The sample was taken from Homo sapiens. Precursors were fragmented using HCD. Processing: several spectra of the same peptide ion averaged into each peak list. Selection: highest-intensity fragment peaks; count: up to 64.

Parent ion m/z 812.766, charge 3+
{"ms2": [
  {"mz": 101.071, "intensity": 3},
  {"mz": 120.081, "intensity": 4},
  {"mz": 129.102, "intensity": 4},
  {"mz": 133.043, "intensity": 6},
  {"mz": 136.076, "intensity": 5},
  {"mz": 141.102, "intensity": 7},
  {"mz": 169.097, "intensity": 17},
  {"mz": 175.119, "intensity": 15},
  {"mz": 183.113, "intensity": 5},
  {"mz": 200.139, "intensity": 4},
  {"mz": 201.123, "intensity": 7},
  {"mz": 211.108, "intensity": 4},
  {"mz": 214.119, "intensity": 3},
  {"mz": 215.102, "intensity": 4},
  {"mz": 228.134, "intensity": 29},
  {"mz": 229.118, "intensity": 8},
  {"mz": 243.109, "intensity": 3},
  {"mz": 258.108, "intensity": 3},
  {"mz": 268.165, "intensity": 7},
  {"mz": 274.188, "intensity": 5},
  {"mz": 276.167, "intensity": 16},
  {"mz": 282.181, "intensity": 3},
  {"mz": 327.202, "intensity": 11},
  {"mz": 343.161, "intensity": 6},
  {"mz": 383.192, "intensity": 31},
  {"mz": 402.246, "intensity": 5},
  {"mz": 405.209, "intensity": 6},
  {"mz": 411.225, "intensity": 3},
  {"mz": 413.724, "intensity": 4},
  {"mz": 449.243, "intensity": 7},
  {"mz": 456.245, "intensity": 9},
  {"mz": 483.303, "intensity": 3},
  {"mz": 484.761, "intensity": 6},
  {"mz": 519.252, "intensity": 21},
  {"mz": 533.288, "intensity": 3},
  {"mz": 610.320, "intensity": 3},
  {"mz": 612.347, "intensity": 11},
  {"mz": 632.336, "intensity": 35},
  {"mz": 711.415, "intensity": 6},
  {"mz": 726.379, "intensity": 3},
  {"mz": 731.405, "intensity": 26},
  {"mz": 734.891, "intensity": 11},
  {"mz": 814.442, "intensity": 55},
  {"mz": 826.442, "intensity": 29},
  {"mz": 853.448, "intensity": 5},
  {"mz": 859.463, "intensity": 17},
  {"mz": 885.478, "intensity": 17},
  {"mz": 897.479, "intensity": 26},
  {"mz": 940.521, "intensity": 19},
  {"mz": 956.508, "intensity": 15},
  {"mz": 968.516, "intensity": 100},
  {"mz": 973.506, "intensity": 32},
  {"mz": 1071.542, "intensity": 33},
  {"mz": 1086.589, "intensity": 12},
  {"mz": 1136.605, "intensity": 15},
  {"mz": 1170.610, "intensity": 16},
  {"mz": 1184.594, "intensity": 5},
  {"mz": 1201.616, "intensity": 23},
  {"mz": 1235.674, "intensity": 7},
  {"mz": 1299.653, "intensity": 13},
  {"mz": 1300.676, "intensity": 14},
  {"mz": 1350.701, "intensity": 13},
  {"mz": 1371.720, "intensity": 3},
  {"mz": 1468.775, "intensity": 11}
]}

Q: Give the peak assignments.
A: 175.119 is y1, 276.167 is y2, 405.209 is y3, 519.252 is y4, 632.336 is y5, 731.405 is y6, 859.463 is y7, 973.506 is y8, 1086.589 is y9, 1201.616 is y10, 1300.676 is y11, 1371.720 is y12, 1468.775 is y13, 734.891 is y13 2+, 483.303 is b4, 612.347 is b5, 711.415 is b6, 826.442 is b7, 413.724 is b7 2+, 897.479 is b8, 449.243 is b8 2+, 968.516 is b9, 484.761 is b9 2+, 533.288 is b10 2+, 1136.605 is b11, 1235.674 is b12, 1350.701 is b13, 853.448 is b16 2+, 1184.594 is y10-NH3, 726.379 is y13-NH3 2+, 940.521 is a9, 141.102 is int AP-CO, 169.097 is int AP, 200.139 is int LN-CO, 201.123 is int VE-CO, 211.108 is int VE-H2O, 214.119 is int NV, 215.102 is int VD, 228.134 is int LN, 229.118 is int VE, 243.109 is int NQ, 258.108 is int DAA, 268.165 is int PAV, 327.202 is int LNV, 343.161 is int NVE, 383.192 is int PAVD, 456.245 is int LNVE, 610.320 is int PAVDLN, 101.071 is imm. Q

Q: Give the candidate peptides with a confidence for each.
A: RLNVEVDAAPAVDLNQVLNETR
Assignment confidence: 99%